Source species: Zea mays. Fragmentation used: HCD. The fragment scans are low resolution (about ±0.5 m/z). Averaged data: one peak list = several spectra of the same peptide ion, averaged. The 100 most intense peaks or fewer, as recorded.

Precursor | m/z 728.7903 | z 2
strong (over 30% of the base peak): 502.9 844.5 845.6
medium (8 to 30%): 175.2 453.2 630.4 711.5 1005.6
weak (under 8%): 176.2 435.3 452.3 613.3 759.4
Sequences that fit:
1. C(cam)YEC(cam)GEAGHFAR (prob. 90%)
PTMs: carbamidomethylation on C1 and carbamidomethylation on C4; Bond coverage: 3 of 11; Residues the ladder does not order: C1-E3, G5-A11
Interpreted peaks: y1 = 175.2, y8 = 844.5, y9^2 = 502.9, b3 = 453.2, b4 = 613.3, b3-18 = 435.3, y8+i = 845.6